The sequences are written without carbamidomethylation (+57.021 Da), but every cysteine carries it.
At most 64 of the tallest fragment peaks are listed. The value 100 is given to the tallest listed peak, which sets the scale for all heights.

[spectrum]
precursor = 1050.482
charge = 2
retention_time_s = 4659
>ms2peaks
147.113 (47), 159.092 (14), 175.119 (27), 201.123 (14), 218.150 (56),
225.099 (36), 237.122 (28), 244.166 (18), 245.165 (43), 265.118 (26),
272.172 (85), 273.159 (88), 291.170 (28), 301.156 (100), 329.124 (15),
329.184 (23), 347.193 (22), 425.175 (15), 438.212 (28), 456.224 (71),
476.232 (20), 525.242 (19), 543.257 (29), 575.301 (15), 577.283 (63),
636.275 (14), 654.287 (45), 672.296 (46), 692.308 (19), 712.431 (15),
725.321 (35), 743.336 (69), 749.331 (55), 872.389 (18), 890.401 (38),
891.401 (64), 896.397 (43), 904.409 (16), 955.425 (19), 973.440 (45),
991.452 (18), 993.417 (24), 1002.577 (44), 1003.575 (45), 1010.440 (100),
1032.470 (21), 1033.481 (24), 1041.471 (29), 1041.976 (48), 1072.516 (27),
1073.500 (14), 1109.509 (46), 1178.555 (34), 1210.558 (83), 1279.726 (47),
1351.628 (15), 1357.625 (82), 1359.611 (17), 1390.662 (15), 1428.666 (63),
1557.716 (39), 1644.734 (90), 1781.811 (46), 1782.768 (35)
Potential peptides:
#1 (+42.01)-LYHSEAFTVNFGDTEEAK (90%)
Modified residues: acetylation on the N-terminus
Protein: Alpha-1-antitrypsin (SERPINA1, P01009)
Neutral mass: 2098.949 Da
Assignments: 147.113 is y1, 201.123 is y2-NH3, 218.150 is y2, 225.099 is int(HS), 291.170 is a2, 301.156 is b2-H2O, 329.184 is y3-H2O, 347.193 is y3, 425.175 is int(HSEA), 438.212 is b3-H2O, 456.224 is b3, 476.232 is y4, 525.242 is b4-H2O, 543.257 is b4, 577.283 is y5, 654.287 is b5-H2O, 672.296 is b5, 692.308 is y6, 725.321 is b6-H2O, 743.336 is b6, 749.331 is y7, 872.389 is b7-H2O, 890.401 is b7, 891.401 is y16(2+), 896.397 is y8, 973.440 is b8-H2O, 991.452 is b8, 993.417 is y9-NH3, 1010.440 is y9, 1041.471 is precursor-H2O(2+), 1041.976 is precursor-NH3(2+), 1072.516 is b9-H2O, 1109.509 is y10, 1210.558 is y11, 1351.628 is b11, 1357.625 is y12, 1428.666 is y13, 1557.716 is y14, 1644.734 is y15, 1781.811 is y16

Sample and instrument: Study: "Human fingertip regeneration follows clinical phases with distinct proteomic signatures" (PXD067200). The sample analysed here came from Homo sapiens. Sample details: material: wound fluid; clinical group: fingertip amputation wound; treatment: silicone finger cap. Protein digestion was performed with trypsin. The data come from Q Exactive HF.